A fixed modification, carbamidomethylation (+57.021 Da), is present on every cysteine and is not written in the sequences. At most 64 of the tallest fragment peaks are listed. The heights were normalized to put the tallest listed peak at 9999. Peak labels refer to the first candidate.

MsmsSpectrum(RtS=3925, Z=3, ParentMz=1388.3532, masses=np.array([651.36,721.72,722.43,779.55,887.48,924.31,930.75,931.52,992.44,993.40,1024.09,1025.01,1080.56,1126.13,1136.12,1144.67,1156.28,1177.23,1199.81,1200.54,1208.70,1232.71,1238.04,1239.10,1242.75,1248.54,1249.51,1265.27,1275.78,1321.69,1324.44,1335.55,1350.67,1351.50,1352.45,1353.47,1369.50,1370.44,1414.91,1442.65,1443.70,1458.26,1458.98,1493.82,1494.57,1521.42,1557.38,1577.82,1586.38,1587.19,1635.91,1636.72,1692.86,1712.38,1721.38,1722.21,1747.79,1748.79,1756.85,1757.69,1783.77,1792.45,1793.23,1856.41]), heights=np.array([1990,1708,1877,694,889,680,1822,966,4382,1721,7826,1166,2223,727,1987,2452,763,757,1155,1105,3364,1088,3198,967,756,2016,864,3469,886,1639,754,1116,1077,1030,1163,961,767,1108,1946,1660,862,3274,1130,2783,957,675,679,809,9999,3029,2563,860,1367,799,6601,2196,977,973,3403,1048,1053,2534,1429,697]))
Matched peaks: 651.36 (b(6)), 722.43 (b(7)), 887.48 (y(15)++), 992.44 (b(10)), 993.40 (b(10) isotope), 1024.09 (y(18)++), 1080.56 (y(19)++), 1144.67 (y(20)++), 1208.70 (y(10) or y(21)++), 1238.04 (y(35)+++), 1248.54 (b(13)), 1249.51 (b(13) isotope), 1265.27 (y(22)++), 1275.78 (y(36)+++), 1321.69 (y(23)++), 1335.55 (b(14)), 1414.91 (y(25)++), 1442.65 (y(12)), 1443.70 (y(12) isotope), 1458.26 (y(26)++), 1493.82 (y(27)++), 1586.38 (y(29)++), 1635.91 (y(30)++), 1692.86 (y(31)++), 1712.38 (y(32)-H2O++), 1721.38 (y(32)++), 1747.79 (b(18)), 1748.79 (b(18) isotope), 1756.85 (y(33)++), 1792.45 (y(34)++), 1856.41 (y(35)++)
Matches:
* [-17.0265]-QNLLQAAGNVGQASGELLQQIGESDTDPHFQDVLM[+15.9949]QLAK [secure, 99%]
Mods: cyclisation to pyroglutamate on the N-terminus and oxidation on M35 | Molecular formula: C178H284N50O63S | Monoisotopic mass: 4162.0277 Da | Organism: Equus caballus | Measured neutral mass: 4162.038 Da | Residues the ladder does not order: Q1-L3, G11-Q12, G15-E16, G22-S24, D25-D27, P28-K39

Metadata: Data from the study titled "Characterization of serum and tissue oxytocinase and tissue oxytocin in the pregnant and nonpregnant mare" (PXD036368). Sample source (organism): Equus caballus. Enzymatic digestion was performed using trypsin. Instrument of acquisition: Orbitrap Fusion. Fragment tolerance: 0.5 m/z.